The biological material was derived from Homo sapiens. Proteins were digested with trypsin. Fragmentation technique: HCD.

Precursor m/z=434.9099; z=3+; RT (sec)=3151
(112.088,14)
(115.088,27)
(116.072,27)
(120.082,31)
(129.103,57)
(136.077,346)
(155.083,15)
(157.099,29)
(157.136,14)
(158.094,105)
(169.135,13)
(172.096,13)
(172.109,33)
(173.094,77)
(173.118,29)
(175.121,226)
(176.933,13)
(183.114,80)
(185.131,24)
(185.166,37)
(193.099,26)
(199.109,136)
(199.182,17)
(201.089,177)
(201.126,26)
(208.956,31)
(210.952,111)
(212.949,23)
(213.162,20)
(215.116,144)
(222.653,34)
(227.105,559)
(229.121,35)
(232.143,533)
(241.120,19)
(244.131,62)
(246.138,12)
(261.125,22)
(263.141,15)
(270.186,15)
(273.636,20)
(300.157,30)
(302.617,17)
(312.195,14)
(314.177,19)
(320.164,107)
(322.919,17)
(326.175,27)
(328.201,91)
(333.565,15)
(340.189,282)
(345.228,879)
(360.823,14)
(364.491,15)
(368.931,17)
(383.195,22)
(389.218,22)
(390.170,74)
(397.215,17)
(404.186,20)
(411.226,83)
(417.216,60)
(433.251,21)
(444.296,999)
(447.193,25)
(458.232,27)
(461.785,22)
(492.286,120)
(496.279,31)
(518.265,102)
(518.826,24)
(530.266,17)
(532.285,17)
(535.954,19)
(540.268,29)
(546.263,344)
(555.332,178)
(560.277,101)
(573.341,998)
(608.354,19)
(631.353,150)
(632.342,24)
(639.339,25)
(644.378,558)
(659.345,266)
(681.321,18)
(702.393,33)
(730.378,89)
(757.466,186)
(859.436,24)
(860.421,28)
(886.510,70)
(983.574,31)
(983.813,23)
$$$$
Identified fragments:
mz,ion
175.121,y1
232.143,y2
345.228,y3
173.118,y3 2+
444.296,y4
222.653,y4 2+
573.341,y5
644.378,y6
757.466,y7
886.510,y8
492.286,y9 2+
157.099,b2
320.164,b3
417.216,b4
546.263,b5
659.345,b6
730.378,b7
859.436,b8
158.094,y1-NH3
215.116,y2-NH3
328.201,y3-NH3
555.332,y5-H2O
314.177,y6-NH3 2+
129.103,a2
518.265,a5
631.353,a6
702.393,a7
157.136,internal LA-CO
173.094,internal AE-CO
185.131,internal LA
185.166,internal VL-CO
199.109,internal PE-CO
201.089,internal AE
201.126,internal EV-CO
213.162,internal VL
227.105,internal PE
229.121,internal EV
261.125,internal YP
270.186,internal VLG
300.157,internal AEV
340.189,internal PEL
390.170,internal YPE
411.226,internal PELA
447.193,internal GYPE
540.268,internal PELAE
639.339,internal PELAEV
112.088,imm(R-NH3)
136.077,imm(Y)
Best match: VGYPELAEVLGR (0.99)
Elemental formula: C59H95N15O18 | Monoisotopic mass: 1301.6980 Da | Error: +7.6 ppm | From protein: Disintegrin and metalloproteinase domain-containing protein 30 (ADAM30, Q9UKF2) | Protein's organism: Homo sapiens | Observed mass: 1301.708 Da | Stretches of unproven order: V1-G2